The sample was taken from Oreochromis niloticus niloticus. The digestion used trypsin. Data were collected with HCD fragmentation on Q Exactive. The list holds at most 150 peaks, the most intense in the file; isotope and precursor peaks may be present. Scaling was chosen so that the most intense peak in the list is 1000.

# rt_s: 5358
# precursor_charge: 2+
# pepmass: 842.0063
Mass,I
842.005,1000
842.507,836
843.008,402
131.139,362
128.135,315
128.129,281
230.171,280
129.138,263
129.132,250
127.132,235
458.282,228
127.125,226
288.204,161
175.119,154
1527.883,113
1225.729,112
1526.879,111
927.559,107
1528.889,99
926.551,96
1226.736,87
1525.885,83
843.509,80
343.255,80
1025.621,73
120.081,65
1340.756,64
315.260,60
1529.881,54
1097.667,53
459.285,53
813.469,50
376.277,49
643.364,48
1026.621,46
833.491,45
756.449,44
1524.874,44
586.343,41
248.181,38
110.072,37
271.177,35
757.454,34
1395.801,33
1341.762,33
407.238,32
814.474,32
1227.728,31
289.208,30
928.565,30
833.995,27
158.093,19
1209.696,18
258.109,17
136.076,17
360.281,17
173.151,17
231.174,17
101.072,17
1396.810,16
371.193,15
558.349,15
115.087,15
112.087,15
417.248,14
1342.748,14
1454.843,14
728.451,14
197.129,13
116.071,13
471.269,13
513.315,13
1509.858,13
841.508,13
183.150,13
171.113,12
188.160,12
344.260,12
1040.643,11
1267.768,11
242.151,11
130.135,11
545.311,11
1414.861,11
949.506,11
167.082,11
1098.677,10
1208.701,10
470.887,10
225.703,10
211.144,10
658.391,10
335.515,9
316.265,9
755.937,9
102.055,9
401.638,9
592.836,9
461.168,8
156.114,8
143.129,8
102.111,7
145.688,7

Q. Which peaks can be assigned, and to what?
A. 175.119 -> y1, 288.204 -> y2, 417.248 -> y3, 545.311 -> y4, 658.391 -> y5, 927.559 -> y8, 1040.643 -> y9, 1097.667 -> y10, 1225.729 -> y11, 1340.756 -> y12, 343.255 -> b1, 458.282 -> b2, 586.343 -> b3, 643.364 -> b4, 756.449 -> b5, 813.469 -> b6, 926.551 -> b7, 1025.621 -> b8, 1395.801 -> b11, 158.093 -> y1-NH3, 271.177 -> y2-NH3, 1208.701 -> y11-NH3, 315.260 -> a1, 558.349 -> a3, 728.451 -> a5, 833.491 -> prec-NH3(2+), 842.005 -> prec(2+), 171.113 -> int GI, 242.151 -> int LQ, 258.109 -> int QE, 371.193 -> int LQE, 101.072 -> Imm-Q, 102.055 -> Imm-E, 112.087 -> Imm-R-NH3, 230.171 -> cleaved tag, 127.125 -> reporter ion, 127.132 -> reporter ion, 128.129 -> reporter ion, 128.135 -> reporter ion, 129.132 -> reporter ion, 129.138 -> reporter ion, 130.135 -> reporter ion, 131.139 -> reporter ion, 231.174 -> cleaved tag iso1, 289.208 -> y2 iso1, 316.265 -> a1 iso1, 344.260 -> b1 iso1, 459.285 -> b2 iso1, 757.454 -> b5 iso1, 814.474 -> b6 iso1, 833.995 -> prec-NH3(2+) iso1, 842.507 -> prec(2+) iso1, 843.008 -> prec(2+) iso2, 843.509 -> prec(2+) iso3, 928.565 -> y8 iso1, 1026.621 -> b8 iso1, 1098.677 -> y10 iso1, 1226.736 -> y11 iso1, 1341.762 -> y12 iso1, 1396.810 -> b11 iso1

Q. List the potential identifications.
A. (tmt)-LDQGIGLVLQELR
Match probability: 99%

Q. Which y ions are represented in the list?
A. y1, y2, y3, y4, y5, y8, y9, y10, y11 and y12.

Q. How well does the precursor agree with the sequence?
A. Theory gives m/z 842.0038; the error is then +3.0 ppm.

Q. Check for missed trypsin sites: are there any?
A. Count: 0.